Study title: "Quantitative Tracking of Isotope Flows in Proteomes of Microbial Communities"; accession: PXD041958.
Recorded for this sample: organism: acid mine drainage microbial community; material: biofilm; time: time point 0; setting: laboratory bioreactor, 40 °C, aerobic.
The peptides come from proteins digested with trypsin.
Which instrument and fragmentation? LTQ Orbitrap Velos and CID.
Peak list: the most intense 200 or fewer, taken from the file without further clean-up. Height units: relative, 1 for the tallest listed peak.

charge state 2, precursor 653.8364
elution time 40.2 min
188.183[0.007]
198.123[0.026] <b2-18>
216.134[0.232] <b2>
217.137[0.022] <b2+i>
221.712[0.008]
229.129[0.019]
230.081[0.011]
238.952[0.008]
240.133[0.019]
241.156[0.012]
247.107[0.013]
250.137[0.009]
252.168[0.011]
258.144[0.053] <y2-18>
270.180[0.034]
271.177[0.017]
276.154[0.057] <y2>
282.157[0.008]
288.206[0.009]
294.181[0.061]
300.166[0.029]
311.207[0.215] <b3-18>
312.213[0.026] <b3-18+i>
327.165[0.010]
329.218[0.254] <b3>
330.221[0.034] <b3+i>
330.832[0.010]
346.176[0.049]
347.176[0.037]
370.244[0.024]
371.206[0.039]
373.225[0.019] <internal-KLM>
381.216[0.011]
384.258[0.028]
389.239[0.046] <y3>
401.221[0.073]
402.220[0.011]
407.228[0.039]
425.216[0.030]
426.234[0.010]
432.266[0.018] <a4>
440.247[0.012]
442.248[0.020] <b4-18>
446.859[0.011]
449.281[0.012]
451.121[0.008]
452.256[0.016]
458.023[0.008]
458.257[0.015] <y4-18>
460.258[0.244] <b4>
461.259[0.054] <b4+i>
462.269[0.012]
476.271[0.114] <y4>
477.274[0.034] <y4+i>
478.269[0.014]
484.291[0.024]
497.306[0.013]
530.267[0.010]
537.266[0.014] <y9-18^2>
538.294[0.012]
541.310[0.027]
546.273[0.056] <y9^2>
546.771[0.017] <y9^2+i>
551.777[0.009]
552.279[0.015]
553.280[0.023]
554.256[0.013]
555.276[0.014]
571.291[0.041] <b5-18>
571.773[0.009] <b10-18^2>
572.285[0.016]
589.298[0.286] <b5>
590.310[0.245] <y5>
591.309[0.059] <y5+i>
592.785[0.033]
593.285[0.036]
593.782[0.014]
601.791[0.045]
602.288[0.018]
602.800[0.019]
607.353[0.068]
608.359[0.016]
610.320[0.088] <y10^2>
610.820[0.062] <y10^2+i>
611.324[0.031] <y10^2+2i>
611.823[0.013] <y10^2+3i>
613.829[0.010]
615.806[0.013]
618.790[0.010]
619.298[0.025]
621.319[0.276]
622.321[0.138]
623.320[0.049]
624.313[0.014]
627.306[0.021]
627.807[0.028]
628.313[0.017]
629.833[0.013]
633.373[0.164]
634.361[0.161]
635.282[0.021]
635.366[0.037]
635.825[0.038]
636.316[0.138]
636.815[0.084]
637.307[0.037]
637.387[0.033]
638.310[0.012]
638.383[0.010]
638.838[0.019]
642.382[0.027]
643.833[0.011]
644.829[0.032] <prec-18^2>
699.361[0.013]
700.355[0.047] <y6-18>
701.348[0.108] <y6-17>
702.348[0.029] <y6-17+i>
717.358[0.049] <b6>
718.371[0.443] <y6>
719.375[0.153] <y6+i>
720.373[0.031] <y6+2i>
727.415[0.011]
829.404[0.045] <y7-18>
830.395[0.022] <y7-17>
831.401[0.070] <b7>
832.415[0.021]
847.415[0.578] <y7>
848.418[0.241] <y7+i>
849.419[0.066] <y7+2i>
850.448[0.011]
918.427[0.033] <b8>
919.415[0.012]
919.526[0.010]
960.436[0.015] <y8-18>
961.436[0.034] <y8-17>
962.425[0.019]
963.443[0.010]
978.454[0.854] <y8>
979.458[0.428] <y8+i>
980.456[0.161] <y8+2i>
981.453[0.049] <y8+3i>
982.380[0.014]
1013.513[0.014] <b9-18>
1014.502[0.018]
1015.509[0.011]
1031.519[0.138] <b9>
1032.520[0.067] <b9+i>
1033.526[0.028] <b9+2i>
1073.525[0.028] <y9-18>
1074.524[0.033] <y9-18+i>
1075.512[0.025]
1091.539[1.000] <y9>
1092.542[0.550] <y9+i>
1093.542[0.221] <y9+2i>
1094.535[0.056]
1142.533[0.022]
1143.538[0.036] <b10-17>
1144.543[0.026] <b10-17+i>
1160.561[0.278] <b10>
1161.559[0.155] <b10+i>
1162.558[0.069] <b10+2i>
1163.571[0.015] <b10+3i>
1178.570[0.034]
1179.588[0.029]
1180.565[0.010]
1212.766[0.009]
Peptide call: SKLMEQNSLEK
Match probability: 99%
PTMs: none; Elemental formula: C54H95N15O20S; Monoisotopic mass: 1305.6599 Da; Mass error: -1.2 ppm; Intensity explained: 75%; Precursor neutral mass: 1305.658 Da; Residues whose order the peaks leave open: none